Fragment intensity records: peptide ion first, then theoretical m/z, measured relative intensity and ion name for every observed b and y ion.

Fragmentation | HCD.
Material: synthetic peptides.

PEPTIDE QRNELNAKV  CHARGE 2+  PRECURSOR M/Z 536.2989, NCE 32
118.086, 3 y1
246.181, 33 y2
264.630, 3 b4^2
285.167, 4 b2
317.218, 8 y3
321.172, 3 b5^2
378.193, 14 b6^2
399.210, 3 b3
413.712, 6 b7^2
431.261, 4 y4
477.759, 10 b8^2
528.253, 28 b4
544.345, 3 y5
641.337, 33 b5
755.379, 66 b6
826.417, 100 b7
954.512, 5 b8

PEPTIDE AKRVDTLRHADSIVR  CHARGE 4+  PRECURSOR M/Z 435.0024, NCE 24
274.187, 20 y2
285.672, 20 b5^2
389.891, 60 y10^3
421.902, 100 b11^3
474.303, 40 y4
513.290, 20 y13^3
539.317, 20 b9^2
555.988, 20 y14^3
584.333, 20 y10^2

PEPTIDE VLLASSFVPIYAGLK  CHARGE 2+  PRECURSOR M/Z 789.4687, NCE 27
147.113, 2 y1
213.160, 75 b2
317.218, 5 y3
326.244, 48 b3
381.231, 1 y7^2
388.255, 6 y4
397.281, 18 b4
484.313, 5 b5
551.319, 9 y5
571.345, 3 b6
591.332, 2 y11^2
664.403, 1 y6
683.392, 4 y13^2
718.413, 6 b7
761.456, 100 y7
817.482, 5 b8
860.524, 43 y8
1007.592, 39 y9
1094.625, 41 y10
1181.656, 75 y11
1252.694, 54 y12
1365.778, 22 y13

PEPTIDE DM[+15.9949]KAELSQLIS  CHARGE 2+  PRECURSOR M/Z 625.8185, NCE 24
219.134, 19 y2
263.070, 3 b2
332.218, 2 y3
391.165, 2 b3
460.213, 32 b8^2
460.277, 2 y4
462.202, 2 b4
516.755, 100 b9^2
547.309, 3 y5
573.297, 27 b10^2
591.244, 6 b5
704.328, 10 b6
791.360, 3 b7
919.419, 26 b8
988.567, 1 y9
1032.503, 49 b9

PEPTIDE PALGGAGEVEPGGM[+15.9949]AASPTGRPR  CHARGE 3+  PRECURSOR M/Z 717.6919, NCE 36
169.097, 100 b2
272.172, 15 y2
282.181, 21 b3
339.203, 5 b4
456.754, 6 y9^2
467.261, 4 b6
485.294, 4 y4
635.820, 43 y13^2
653.325, 10 b8
683.395, 11 y6
700.341, 16 y14^2
749.875, 12 y15^2
770.427, 7 y7
841.464, 5 y8
842.907, 18 y17^2
878.426, 6 y18^2
881.436, 6 b10
906.937, 11 y19^2
912.501, 5 y9
935.447, 38 y20^2
991.989, 12 y21^2
1027.508, 16 y22^2